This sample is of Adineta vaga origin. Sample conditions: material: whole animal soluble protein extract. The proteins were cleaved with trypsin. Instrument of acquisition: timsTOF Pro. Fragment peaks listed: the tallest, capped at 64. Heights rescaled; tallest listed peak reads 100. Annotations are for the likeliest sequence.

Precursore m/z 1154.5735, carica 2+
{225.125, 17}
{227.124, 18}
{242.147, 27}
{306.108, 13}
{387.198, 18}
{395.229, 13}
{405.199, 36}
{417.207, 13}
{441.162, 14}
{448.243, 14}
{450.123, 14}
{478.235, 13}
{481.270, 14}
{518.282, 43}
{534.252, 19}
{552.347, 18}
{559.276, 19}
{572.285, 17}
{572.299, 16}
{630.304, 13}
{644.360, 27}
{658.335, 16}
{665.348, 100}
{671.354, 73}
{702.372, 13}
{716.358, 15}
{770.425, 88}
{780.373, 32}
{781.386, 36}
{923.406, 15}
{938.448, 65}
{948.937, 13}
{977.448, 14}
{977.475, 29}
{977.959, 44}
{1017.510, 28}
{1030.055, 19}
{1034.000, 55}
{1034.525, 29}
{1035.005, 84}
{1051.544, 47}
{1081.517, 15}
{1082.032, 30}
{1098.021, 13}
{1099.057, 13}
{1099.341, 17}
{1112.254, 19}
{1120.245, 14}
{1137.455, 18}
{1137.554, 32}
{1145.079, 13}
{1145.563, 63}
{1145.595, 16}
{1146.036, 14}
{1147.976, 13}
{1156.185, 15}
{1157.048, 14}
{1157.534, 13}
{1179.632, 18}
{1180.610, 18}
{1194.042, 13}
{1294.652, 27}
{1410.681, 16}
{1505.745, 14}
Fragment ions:
- 225.125: b2-NH3
- 242.147: b2
- 395.229: b4-NH3
- 405.199: y3
- 518.282: y4
- 572.285: b5
- 665.348: y5
- 671.354: b6
- 770.425: b7
- 780.373: y6
- 938.448: y8
- 948.937: y16++
- 977.448: y17++
- 1034.000: y18++
- 1034.525: y9-NH3
- 1051.544: y9
- 1081.517: b19++
- 1098.021: y19++
- 1145.563: prec-H2O++
- 1179.632: y10
- 1294.652: y11
- 1410.681: b13-NH3
Peptide: LQIGC(cam)VVEDDKIGTDFLEEK, probability 99%
Modified residues: carbamidomethylation on C5
Cleavages seen: 16 of 19
Observed mass: 2307.132 Da
Order taken from the database: E8-D9, G13-T14